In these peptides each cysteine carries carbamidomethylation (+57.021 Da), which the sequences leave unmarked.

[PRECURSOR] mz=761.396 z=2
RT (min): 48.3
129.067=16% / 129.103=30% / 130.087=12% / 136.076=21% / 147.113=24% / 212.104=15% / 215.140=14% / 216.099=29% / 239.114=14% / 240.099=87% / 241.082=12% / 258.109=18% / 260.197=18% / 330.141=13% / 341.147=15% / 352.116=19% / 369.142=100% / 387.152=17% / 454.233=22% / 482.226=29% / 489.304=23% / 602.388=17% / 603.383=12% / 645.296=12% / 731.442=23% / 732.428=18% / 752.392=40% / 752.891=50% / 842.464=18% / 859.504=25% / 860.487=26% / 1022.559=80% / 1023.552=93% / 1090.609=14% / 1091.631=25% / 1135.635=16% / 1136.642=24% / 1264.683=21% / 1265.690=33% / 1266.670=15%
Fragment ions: 147.11 is y1 +K, 260.20 is y2 +L, 489.30 is y4 +TQ, 602.39 is y5 +L, 1022.56 is y8 +YQE, 1135.64 is y9 +I, 1264.68 is y10 +E, 258.11 is b2 +Q[Deamidated]Q, 387.15 is b3 +E, 129.10 is y1-H2O, 130.09 is y1-NH3, 842.46 is y7-NH3, 240.10 is b2-H2O, 241.08 is b2-NH3, 369.14 is b3-H2O, 482.23 is b4-H2O, 645.30 is b5-H2O, 752.39 is precursor-H2O 2+, 215.14 is int(LT), 136.08 is Imm-Y, 752.89 is precursor-H2O 2+ 13C
Interpretation: Q[Deamidated]QEIYQELTQLK
Probability correct: 0.85
Alternative assignments: QQ[Deamidated]EIYQELTQLK [0.10]
Localization is not certain.
Calculated mass: 1520.7722 Da; Bonds covered: 7 of 11; Taxon: Homo sapiens; Precursor neutral mass: 1520.777 Da; Order not fixed by the main ion series: Q1-Q2, Y5-E7, T9-Q10

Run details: Species sampled: Homo sapiens. Enzyme: trypsin. MS2 fragmentation method: HCD.